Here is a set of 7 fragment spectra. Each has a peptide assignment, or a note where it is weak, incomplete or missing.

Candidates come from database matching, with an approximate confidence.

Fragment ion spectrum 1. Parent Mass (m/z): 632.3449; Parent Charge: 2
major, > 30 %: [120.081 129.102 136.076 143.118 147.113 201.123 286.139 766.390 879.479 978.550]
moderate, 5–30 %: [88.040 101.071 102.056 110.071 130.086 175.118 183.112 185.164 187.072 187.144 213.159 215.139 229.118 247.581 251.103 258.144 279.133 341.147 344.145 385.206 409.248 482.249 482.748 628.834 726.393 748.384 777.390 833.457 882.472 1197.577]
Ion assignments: 88.040 = imm D, 102.056 = imm E, 129.102 = y1-H2O, 130.086 = y1-NH3, 136.076 = imm Y, 147.113 = y1, 185.164 = internal-IV-CO, 201.123 = internal-DI-CO, 213.159 = internal-IV, 229.118 = internal-DI, 258.144 = a3, 286.139 = b3, 385.206 = b4, 409.248 = y3, 726.393 = b7, 748.384 = y6-H2O, 766.390 = y6, 879.479 = y7, 978.550 = y8
Proposed peptides: {"GDIVLS(fo)LEYVK": "85%"}
Precursor mass error: -0.5 ppm

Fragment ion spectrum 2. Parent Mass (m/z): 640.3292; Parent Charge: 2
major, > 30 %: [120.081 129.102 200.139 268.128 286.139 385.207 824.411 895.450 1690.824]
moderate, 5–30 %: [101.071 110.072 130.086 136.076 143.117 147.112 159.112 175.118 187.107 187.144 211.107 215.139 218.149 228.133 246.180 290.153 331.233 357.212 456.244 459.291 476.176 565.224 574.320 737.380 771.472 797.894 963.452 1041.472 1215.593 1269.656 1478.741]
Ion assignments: 129.102 = y1-H2O, 130.086 = y1-NH3, 136.076 = imm Y, 147.112 = y1, 200.139 = y2-H2O, 211.107 = b2-H2O, 218.149 = y2, 228.133 = internal-GVA, 268.128 = b3-H2O, 286.139 = b3, 331.233 = y3, 357.212 = a4, 385.207 = b4, 456.244 = b5, 459.291 = y5, 574.320 = y6, 737.380 = y7, 824.411 = y8, 895.450 = y9
Proposed peptides: {"(fo)-VTGVASYDGAIAK": "90%"}
Precursor mass error: -1.4 ppm

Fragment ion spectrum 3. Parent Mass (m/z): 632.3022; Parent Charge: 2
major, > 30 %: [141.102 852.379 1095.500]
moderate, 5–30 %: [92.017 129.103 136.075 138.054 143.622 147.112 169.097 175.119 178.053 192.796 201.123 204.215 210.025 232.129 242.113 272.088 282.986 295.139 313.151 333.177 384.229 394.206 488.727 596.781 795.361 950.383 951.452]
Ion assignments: 136.075 = imm Y, 141.102 = a2, 169.097 = b2, 175.119 = y1, 242.113 = internal-PGS, 295.139 = b4-H2O, 313.151 = b4, 394.206 = b5-H2O, 596.781 = y12^2, 795.361 = y7, 852.379 = y8, 951.452 = y9, 1095.500 = y11
Proposed peptides: {"APGSVGASSYPS(fo)R": "30%", "APGSVGAS(fo)SYPSR": "30%", "APGSVGASS(fo)YPSR": "30%"}
Too few site-determining ions to place the modification firmly.

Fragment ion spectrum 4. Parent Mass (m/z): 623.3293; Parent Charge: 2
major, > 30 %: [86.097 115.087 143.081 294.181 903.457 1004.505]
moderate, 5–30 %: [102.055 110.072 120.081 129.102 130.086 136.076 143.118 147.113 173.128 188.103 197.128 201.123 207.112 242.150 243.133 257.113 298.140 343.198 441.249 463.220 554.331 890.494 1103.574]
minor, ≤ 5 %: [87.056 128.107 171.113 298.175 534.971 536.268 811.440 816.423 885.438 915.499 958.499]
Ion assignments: 86.097 = imm L/I, 115.087 = a2, 120.081 = imm F, 129.102 = y1-H2O, 130.086 = y1-NH3, 143.081 = b2, 143.118 = internal-AV-CO, 147.113 = y1, 171.113 = internal-AV, 173.128 = internal-VT-CO, 201.123 = internal-VT, 242.150 = b3, 294.181 = y2, 343.198 = b4, 441.249 = y3, 463.220 = internal-SS(fo)FL, 554.331 = y4, 816.423 = y6, 885.438 = y7-H2O, 903.457 = y7, 1004.505 = y8, 1103.574 = y9
Proposed peptides: {"AAVTSS(fo)FLFFK": "85%"}
Precursor mass error: -0.1 ppm

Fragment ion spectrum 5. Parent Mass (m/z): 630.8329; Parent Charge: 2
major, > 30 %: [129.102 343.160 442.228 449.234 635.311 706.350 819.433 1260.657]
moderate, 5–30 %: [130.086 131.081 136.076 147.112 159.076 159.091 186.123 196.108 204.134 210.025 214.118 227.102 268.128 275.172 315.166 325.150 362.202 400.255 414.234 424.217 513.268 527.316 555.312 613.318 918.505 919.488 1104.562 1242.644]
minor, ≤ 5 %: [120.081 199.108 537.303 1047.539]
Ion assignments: 129.102 = a1, 130.086 = y1-NH3, 131.081 = internal-SA-CO, 147.112 = y1, 159.076 = internal-SA, 159.091 = imm W, 186.123 = a2, 196.108 = b2-H2O, 204.134 = y2, 214.118 = b2, 275.172 = y3, 315.166 = a3, 325.150 = b3-H2O, 343.160 = b3, 362.202 = y4, 414.234 = a4, 424.217 = b4-H2O, 442.228 = b4, 449.234 = y5, 527.316 = a5, 537.303 = b5-H2O, 555.312 = b5, 635.311 = y6, 706.350 = y7, 819.433 = y8, 918.505 = y9, 1047.539 = y10, 1104.562 = y11, 1260.657 = precursor
Proposed peptides: {"(fo)-KGEVIAWSSAGK": "90%"}
Precursor mass error: +0.2 ppm

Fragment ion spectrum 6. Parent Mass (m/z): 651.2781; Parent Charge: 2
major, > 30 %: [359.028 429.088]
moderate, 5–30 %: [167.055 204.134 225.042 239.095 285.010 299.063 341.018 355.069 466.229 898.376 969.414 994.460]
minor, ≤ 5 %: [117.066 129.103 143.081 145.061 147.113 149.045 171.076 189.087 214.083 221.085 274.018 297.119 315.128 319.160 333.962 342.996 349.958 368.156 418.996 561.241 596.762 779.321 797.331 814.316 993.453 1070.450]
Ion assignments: 117.066 = a2, 129.103 = y1-H2O, 145.061 = b2, 147.113 = y1, 204.134 = y2, 214.083 = b3-H2O, 315.128 = b4-H2O, 319.160 = y3, 466.229 = y4, 779.321 = y7-H2O, 797.331 = y7, 898.376 = y8, 969.414 = y9
Proposed peptides: {"GSSTATS(fo)TDFDGK": "65%", "GSSTATST(fo)DFDGK": "20%"}
Too few site-determining ions to place the modification firmly.

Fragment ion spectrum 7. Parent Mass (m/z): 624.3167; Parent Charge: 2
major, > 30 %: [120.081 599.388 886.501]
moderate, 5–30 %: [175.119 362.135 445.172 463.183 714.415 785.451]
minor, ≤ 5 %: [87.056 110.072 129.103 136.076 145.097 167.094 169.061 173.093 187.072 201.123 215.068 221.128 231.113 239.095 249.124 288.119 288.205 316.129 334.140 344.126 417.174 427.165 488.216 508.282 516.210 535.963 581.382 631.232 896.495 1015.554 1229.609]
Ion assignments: 120.081 = imm F, 145.097 = internal-TA-CO, 173.093 = internal-TA, 175.119 = y1, 187.072 = a2, 215.068 = b2, 221.128 = internal-FT-CO, 231.113 = internal-FT-H2O, 249.124 = internal-FT, 288.119 = internal-TAD, 288.205 = y2, 334.140 = a3, 344.126 = b3-H2O, 362.135 = b3, 445.172 = b4-H2O, 463.183 = b4, 508.282 = y9-H2O^2, 516.210 = b5-H2O, 581.382 = y5-H2O, 599.388 = y5, 631.232 = b6-H2O, 714.415 = y6, 785.451 = y7, 886.501 = y8, 1015.554 = y9-H2O
Proposed peptides: {"(fo)-DAFTADPTLLR": "85%"}
Precursor mass error: -0.4 ppm

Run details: This sample is of Flavobacterium johnsoniae origin. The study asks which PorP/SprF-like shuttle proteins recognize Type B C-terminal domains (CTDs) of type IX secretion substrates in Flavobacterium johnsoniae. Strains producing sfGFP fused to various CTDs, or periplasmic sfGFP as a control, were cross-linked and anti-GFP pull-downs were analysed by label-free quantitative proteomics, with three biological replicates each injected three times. The protease used was trypsin. Instrument | Q Exactive Plus. Charge deconvolution was applied to those fragments whose charge was readable.